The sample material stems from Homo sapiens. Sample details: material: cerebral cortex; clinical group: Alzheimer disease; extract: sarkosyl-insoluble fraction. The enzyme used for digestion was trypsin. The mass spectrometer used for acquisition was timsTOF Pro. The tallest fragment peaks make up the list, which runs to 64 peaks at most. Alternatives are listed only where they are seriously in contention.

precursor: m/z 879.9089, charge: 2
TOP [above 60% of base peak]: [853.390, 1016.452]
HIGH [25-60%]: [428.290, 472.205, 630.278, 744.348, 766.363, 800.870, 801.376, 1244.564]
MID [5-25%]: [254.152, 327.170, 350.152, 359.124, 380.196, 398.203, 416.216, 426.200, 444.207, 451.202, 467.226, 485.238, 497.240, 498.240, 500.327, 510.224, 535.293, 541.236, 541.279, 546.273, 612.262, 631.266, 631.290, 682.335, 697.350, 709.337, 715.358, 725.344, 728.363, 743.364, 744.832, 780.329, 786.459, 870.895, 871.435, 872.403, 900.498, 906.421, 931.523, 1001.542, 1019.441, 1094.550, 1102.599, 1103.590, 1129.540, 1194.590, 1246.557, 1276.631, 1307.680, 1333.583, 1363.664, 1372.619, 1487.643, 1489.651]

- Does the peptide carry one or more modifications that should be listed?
  Yes, specifically deamidation on N4, propionamide on C12 and propionamide on C13.

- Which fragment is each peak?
  535.29 is y4, 709.34 is y5 +C[Propionamide], 766.36 is y6 +G, 853.39 is y7 +S, 1016.45 is y8 +Y, 1129.54 is y9 +I, 1244.56 is y10 +D, 1372.62 is y12 +GA, 1487.64 is y13 +N[Deamidated], 800.87 is y14^2 +L, 444.21 is b5, 630.28 is b7 +AD, 743.36 is b8 +I, 906.42 is b9 +Y, 254.15 is b3-18, 426.20 is b5-18, 497.24 is b6-18, 612.26 is b7-18, 725.34 is b8-18, 416.22 is a5, 715.36 is a8, 870.90 is parent-18^2, 801.38 is y14^2 13C

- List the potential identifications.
  ASLN[Deamidated]GADIYSGC[Propionamide]C[Propionamide]TLK 99%

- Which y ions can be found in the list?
  y4, y5, y6, y7, y8, y9, y10, y12, y13 and y14.